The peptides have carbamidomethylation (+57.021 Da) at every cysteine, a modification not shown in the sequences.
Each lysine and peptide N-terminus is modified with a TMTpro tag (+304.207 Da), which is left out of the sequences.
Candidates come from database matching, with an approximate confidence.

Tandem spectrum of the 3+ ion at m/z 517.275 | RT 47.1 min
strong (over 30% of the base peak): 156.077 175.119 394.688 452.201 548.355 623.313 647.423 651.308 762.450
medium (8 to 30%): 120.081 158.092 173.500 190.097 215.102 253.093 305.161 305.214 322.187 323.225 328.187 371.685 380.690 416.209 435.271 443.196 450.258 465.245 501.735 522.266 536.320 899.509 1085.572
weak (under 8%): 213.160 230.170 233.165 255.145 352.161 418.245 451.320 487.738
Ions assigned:
175.119,y1+ +R
322.187,y2+ +F
435.271,y3+ +I
548.355,y4+ +L
647.423,y5+ +V
762.450,y6+ +D
899.509,y7+ +H
450.258,y7++
1085.572,y9+ +GE
465.245,b1+ +C
522.266,b2+ +G
651.308,b3+ +E
394.688,b4++ +H
452.201,b5++ +D
501.735,b6++ +V
158.092,y1-NH3+
305.161,y2-NH3+
418.245,y3-NH3+
443.196,b5-H2O++
623.313,a3+
213.160,VL internal
215.102,DV internal
253.093,HD internal
328.187,DVL internal
352.161,HDV internal
120.081,immonium F
305.214,cleaved tag
Rank 1: CGEHDVLIFR (confidence 0.99)
Molecular formula: C62[13C]7H109N17[15N]2O19S | Calculated mass: 1548.8043 Da | Explained intensity: 80% | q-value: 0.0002

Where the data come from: This one is from Rattus norvegicus. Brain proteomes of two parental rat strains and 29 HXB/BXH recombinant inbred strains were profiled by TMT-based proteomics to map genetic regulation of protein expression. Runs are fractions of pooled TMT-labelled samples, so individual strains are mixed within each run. Recorded for this sample: material: whole brain. Protein digestion was performed with trypsin. Data were collected with HCD fragmentation on Orbitrap Fusion.